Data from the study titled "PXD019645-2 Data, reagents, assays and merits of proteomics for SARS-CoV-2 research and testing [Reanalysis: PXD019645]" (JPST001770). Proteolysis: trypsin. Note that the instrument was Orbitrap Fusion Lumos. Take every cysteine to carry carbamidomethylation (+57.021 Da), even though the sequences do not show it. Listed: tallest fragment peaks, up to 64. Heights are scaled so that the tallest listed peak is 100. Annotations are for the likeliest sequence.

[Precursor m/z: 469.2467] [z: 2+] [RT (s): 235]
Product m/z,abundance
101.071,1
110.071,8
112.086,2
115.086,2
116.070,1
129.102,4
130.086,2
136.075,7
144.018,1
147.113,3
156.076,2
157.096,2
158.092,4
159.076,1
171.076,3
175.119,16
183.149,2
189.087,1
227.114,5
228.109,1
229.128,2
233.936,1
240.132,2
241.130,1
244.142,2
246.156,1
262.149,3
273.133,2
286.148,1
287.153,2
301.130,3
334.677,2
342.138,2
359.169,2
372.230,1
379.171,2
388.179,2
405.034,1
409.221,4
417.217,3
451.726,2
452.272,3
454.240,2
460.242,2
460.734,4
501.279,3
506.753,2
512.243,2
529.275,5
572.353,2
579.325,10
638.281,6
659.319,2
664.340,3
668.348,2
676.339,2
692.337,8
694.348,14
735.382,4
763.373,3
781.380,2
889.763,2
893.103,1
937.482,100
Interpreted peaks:
112.09 → Imm-R-NH3
136.08 → Imm-Y
158.09 → y1-NH3
175.12 → y1
227.11 → b2-NH3
229.13 → y2-NH3
244.14 → b2
246.16 → y2
342.14 → b3-NH3
359.17 → b3
409.22 → y3
417.22 → y7-NH3++
460.24 → prec-H2O++
460.73 → prec-NH3++
501.28 → a5
512.24 → b5-NH3
529.28 → b5
579.33 → y5
664.34 → a6
676.34 → y6-H2O
692.34 → b6
694.35 → y6
735.38 → a7
763.37 → b7
937.48 → prec
Peptide: SRDGIYAR
Estimated confidence: firm
Theoretical neutral mass: 936.4777 Da; Bond coverage: 5 of 7; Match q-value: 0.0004